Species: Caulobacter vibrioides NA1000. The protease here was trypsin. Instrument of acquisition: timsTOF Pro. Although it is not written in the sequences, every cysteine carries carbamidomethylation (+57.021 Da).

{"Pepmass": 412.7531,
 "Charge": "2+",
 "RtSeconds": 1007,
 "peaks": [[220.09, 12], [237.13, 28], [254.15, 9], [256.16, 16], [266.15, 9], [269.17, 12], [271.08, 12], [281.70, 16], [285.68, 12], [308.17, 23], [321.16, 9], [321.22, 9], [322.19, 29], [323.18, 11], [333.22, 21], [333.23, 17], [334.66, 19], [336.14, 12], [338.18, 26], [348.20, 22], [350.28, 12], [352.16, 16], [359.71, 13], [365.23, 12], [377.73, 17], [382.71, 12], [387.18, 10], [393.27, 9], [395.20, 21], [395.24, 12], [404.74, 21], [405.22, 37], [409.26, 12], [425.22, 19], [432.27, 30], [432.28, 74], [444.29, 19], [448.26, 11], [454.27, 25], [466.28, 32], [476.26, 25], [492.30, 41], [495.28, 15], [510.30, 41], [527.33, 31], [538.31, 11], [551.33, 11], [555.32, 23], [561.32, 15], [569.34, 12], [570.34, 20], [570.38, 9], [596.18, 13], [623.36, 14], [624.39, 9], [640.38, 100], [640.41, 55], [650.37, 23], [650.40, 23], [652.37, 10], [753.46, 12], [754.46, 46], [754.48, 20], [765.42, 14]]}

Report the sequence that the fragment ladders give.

The precursor ion (m/z 412.7531, charge 2+) has a neutral mass of 823.492 Da.

y series, C-terminal residue first, counted from water plus a proton (19.018):
y(n) 333.22: +314.20 = residues not identified by this step
y(n) 432.28: +99.06 = V
y(n) 569.34: +137.06 = H
y(n) 640.38: +71.04 = A
y(n) 753.46: +113.08 = L/I
Last y ion to whole peptide (MH+): 71.04 = A

From the N-terminus, the b series, with one proton (1.007) as its origin:
b(n) 256.16: +255.15 = a gap that may be R + V (this step gives no order)
b(n) 492.30: +236.14 = a gap that may be H + V (this step gives no order)
Step from the last b ion to MH+ less water: 314.19 = a gap that may be K + W (this step gives no order)

Partial sequence: ALAHV<314.20>. Read L as L or I.

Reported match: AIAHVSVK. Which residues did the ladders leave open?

314.20 = SVK (calculated 314.195)
Peptide mass: 823.492 Da (calculated).

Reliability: almost certain
Annotation:
333.22 y3 +SVK
432.28 y4 +V
569.34 y5 +H
640.38 y6 +A
753.46 y7 +I
256.16 b3 +AIA
492.30 b5 +HV
551.33 y5-H2O
561.32 b6-H2O
308.17 int(AHV)
322.19 int(IAH)
395.20 int(AHVS)